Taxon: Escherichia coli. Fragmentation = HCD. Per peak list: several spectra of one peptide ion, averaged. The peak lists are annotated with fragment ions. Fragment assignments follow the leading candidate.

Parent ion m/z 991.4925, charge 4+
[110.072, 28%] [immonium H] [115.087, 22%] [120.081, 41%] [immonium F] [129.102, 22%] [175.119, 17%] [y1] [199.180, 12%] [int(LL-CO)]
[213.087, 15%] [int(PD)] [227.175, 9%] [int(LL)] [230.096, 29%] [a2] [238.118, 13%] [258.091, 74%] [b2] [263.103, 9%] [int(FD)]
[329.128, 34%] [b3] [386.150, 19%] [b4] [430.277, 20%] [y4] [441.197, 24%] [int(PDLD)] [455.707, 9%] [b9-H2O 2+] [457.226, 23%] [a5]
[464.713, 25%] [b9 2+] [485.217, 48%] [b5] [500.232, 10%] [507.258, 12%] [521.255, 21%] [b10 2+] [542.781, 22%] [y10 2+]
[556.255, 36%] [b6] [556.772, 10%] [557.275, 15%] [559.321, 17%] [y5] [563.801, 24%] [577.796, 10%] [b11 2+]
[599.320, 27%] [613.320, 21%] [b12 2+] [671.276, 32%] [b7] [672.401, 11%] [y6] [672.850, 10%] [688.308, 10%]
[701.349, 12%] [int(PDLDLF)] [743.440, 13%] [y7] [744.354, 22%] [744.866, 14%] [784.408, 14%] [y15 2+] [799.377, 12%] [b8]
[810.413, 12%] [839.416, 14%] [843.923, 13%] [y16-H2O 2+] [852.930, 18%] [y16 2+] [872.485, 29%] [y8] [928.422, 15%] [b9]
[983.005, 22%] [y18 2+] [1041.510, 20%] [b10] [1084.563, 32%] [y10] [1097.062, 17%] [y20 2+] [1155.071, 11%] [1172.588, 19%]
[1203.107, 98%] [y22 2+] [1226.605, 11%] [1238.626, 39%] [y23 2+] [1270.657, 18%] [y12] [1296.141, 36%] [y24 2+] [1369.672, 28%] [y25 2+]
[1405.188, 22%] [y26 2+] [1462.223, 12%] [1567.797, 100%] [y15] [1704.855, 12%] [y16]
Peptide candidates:
1. PC(cam)AGVADKELLAFDAPDLDLFHPAEVSPDEAIELAAR 0.99
Molecular formula: C176H272N44O58S
Calculated monoisotopic mass: 3961.9408 Da
Share of listed intensity explained: 80%
Species: Escherichia coli
Order not shown by the fragments: P1-C2, P16-D17, L18-D19, L20-F21, P23-E25, V26-S27, P28-D29, L34-A36